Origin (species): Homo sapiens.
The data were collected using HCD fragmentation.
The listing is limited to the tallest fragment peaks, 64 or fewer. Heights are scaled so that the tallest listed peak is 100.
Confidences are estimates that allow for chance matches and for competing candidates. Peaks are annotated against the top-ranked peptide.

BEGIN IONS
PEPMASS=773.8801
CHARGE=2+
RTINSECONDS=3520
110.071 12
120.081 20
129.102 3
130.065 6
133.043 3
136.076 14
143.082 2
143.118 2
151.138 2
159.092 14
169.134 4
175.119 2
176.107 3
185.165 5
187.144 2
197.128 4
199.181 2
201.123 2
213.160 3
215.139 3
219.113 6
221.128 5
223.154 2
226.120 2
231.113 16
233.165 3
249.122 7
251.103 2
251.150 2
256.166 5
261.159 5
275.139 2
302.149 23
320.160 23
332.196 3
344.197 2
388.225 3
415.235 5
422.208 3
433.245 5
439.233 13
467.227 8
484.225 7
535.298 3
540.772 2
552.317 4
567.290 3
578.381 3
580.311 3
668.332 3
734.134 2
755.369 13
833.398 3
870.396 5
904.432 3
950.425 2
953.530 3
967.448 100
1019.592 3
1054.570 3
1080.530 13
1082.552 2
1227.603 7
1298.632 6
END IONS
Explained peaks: 967.448 y9 | 302.149 b3-H2O | 320.160 b3 | 120.081 Imm-F | 231.113 b2-H2O | 755.369 y7 | 1080.530 y10 | 439.233 a4 | 467.227 b4 | 484.225 y9(2+) | 1227.603 y11 | 249.122 b2 | 219.113 int AF | 1298.632 y12 | 221.128 a2 | 261.159 int FL | 433.245 int TAFL | 870.396 y8 | 552.317 a5 | 580.311 b5 | 567.290 y5 | 332.196 int AFL | 233.165 int FL-CO | 668.332 y6 | 175.119 y1 | 540.772 y10(2+) | 950.425 y9-NH3
Best hit: FTAFLPDSTGSFTR 99%
PTMs: none
Calculated monoisotopic mass: 1545.7464 Da
Error: -0.5 ppm
Measured neutral mass: 1545.746 Da
Residues the ladder does not order: F1-T2, G10-T13